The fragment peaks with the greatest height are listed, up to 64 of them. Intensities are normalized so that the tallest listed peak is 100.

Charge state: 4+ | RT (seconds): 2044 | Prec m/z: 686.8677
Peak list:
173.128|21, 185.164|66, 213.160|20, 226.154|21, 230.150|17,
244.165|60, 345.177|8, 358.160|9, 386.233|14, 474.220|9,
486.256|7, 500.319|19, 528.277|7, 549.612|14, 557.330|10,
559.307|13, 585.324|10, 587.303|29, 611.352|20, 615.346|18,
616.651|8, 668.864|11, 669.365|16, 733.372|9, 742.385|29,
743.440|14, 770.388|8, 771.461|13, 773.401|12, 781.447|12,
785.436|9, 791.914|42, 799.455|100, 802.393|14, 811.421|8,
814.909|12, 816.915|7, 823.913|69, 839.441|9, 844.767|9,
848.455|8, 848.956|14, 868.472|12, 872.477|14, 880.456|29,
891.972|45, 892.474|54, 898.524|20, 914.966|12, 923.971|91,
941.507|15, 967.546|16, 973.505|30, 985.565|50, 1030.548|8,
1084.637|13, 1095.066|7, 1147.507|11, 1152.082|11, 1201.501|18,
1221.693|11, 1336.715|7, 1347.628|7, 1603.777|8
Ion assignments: 185.164 [a2] | 213.160 [b2] | 226.154 [y2-H2O] | 230.150 [TK internal] | 244.165 [y2] | 345.177 [TKD internal] | 358.160 [DEI internal] | 474.220 [TKDE internal] | 486.256 [KDEI internal] | 500.319 [y4] | 549.612 [y13 3+] | 557.330 [b5] | 587.303 [b15 3+] | 611.352 [y10 2+] | 615.346 [y5] | 668.864 [y11 2+] | 669.365 [y11 2+ M+1] | 733.372 [y12-H2O 2+] | 742.385 [y12 2+] | 743.440 [y6] | 771.461 [a7] | 781.447 [b7-H2O] | 791.914 [y13-CH4SO 2+] | 799.455 [b7] | 814.909 [y13-H2O 2+] | 823.913 [y13 2+] | 844.767 [y21 3+] | 872.477 [y7] | 880.456 [b15 2+] | 891.972 [y15-CH4SO 2+] | 892.474 [y15-CH4SO 2+ M+1] | 898.524 [b8] | 914.966 [y15-H2O 2+] | 923.971 [y15 2+] | 941.507 [y16-CH4SO 2+] | 967.546 [b9-H2O] | 973.505 [y16 2+] | 985.565 [b9] | 1084.637 [y9] | 1152.082 [y19 2+] | 1221.693 [y10] | 1336.715 [y11]
Rank 1: VITKDEIVSLYM[Oxidation]DHVLEKDQKPK, very high
Mods: oxidation on M12
Calculated monoisotopic mass: 2743.4466 Da
Precursor mass error: -1.8 ppm
Protein: Tetracyclin repressor-like C-terminal domain-containing protein (Fjoh_0063, A5FNW4)
Protein positions: 7-29
Observed mass: 2743.442 Da

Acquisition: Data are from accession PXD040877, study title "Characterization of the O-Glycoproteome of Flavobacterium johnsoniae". Species: Flavobacterium johnsoniae UW101. Digest: trypsin. Spectra were acquired on Orbitrap Fusion Lumos.